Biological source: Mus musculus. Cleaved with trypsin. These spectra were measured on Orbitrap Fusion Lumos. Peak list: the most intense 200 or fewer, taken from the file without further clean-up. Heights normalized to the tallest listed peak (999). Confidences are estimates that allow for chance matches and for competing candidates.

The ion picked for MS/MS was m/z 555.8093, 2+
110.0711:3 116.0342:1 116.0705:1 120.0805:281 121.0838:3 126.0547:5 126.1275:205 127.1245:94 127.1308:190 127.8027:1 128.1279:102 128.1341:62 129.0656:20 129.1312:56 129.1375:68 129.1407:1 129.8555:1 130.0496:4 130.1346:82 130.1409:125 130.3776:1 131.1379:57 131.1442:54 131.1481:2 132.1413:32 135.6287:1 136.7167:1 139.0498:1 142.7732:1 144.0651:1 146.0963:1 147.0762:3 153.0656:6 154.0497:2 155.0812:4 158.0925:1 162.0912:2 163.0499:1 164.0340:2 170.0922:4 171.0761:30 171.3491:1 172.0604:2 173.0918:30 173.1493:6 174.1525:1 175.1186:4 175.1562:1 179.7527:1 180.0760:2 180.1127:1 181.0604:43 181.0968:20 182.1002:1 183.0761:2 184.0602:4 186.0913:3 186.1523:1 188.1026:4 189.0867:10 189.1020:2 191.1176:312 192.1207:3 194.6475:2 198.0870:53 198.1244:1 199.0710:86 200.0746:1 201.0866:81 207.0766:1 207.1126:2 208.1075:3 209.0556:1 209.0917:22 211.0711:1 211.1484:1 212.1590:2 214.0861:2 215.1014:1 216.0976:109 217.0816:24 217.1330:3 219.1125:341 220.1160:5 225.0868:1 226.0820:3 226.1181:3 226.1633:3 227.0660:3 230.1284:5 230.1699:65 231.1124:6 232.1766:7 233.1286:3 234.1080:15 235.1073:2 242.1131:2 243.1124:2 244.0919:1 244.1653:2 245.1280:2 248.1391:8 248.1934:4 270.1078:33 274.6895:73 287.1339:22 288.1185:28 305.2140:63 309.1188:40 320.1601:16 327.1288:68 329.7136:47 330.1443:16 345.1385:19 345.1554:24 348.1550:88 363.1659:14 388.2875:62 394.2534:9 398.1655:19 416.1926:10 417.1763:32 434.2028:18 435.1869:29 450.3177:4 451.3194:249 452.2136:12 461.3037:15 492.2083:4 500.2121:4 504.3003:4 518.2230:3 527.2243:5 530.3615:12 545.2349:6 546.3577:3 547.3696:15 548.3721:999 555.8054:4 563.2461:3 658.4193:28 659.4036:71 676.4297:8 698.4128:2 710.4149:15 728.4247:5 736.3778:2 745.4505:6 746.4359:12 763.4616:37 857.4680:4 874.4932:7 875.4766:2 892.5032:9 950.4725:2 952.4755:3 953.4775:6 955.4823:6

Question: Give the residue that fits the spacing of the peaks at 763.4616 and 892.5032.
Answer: The spacing of 129.0416 matches glutamate (E), whose residue mass is 129.0426.

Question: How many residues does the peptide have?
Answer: Its length is 7 residues.

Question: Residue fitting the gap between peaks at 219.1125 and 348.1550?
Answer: The observed gap, 129.0425, agrees with the residue mass of glutamate (E), 129.0426.

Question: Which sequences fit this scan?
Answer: FAESQPK(+304.21) 98%

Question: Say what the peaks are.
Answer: [(451.3194, "y1"), (548.3721, "y2"), (676.4297, "y3"), (763.4616, "y4"), (892.5032, "y5"), (219.1125, "b2"), (348.1550, "b3"), (435.1869, "b4"), (563.2461, "b5"), (530.3615, "y2-18"), (658.4193, "y3-18"), (659.4036, "y3-17"), (745.4505, "y4-18"), (746.4359, "y4-17"), (874.4932, "y5-18"), (875.4766, "y5-17"), (330.1443, "b3-18"), (417.1763, "b4-18"), (545.2349, "b5-18"), (191.1176, "a2"), (320.1601, "a3"), (555.8054, "precursor^2"), (173.0918, "internal AE-28"), (183.0761, "internal AE-18"), (188.1026, "internal SQ-28"), (189.0867, "internal ES-28"), (198.0870, "internal SQ-18"), (198.1244, "internal QP-28"), (199.0710, "internal ES-18"), (201.0866, "internal AE"), (216.0976, "internal SQ"), (217.0816, "internal ES"), (226.1181, "internal QP"), (270.1078, "internal AES-18"), (288.1185, "internal AES"), (327.1288, "internal ESQ-18"), (345.1385, "internal ESQ"), (120.0805, "Imm-F"), (305.2140, "cleaved tag"), (126.1275, "reporter"), (127.1245, "reporter"), (127.1308, "reporter"), (128.1279, "reporter"), (128.1341, "reporter"), (129.1312, "reporter"), (129.1375, "reporter"), (129.1407, "reporter"), (130.1346, "reporter"), (130.1409, "reporter"), (131.1379, "reporter"), (131.1442, "reporter"), (131.1481, "reporter"), (132.1413, "reporter"), (121.0838, "Imm-F iso1"), (192.1207, "a2 iso1"), (200.0746, "internal ES-18 iso1"), (220.1160, "b2 iso1")]

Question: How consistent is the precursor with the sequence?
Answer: Compared with the calculated m/z (555.8094), the error amounts to -0.1 ppm.

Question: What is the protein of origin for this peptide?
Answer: Elongation factor 1-gamma (Eef1g, Q9D8N0), residues 221 to 227.